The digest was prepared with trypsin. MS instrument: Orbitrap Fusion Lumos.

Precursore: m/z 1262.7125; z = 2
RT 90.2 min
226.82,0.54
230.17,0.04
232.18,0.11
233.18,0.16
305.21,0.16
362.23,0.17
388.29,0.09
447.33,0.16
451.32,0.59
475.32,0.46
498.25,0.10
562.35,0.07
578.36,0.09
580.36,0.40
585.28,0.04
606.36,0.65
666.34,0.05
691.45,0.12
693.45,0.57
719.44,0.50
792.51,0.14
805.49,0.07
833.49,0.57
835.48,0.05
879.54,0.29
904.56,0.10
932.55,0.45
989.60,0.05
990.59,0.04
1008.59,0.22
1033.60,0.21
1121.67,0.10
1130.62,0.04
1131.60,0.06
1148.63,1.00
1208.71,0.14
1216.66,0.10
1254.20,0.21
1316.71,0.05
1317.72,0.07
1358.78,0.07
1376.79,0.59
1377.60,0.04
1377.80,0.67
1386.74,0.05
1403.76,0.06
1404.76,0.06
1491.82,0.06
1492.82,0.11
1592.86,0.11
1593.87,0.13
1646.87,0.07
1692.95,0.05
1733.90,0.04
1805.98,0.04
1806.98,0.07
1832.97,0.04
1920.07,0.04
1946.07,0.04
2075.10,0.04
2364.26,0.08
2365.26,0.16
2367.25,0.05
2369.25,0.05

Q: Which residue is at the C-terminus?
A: It is lysine (K).

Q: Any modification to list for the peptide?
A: Yes, the following: a TMTpro tag on the N-terminus and a TMTpro tag on K18.

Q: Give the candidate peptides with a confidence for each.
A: (+304.21)-GLMLNVTDPASIESVLEK(+304.21) - 0.99

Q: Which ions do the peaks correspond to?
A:
305.21  tag ion
362.23  b1
447.33  a2
451.32  y1
475.32  b2
498.25  int. PASIE
562.35  y2-18
578.36  a3
580.36  y2
585.28  int. PASIES
606.36  b3
691.45  a4
693.45  y3
719.44  b4
792.51  y4
805.49  a5
833.49  b5
879.54  y5
904.56  a6
932.55  b6
1008.59  y6
1033.60  b7
1121.67  y7
1130.62  b8-18
1131.60  b8-17
1148.63  b8
1208.71  y8
1254.20  precursor-17^2+
1316.71  b10
1317.72  b10 13C
1358.78  y10-18
1376.79  y10
1377.80  y10 13C
1403.76  b11
1404.76  b11 13C
1491.82  y11
1492.82  y11 13C
1592.86  y12
1593.87  y12 13C
1805.98  y14
1806.98  y14 13C

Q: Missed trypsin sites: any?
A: Zero.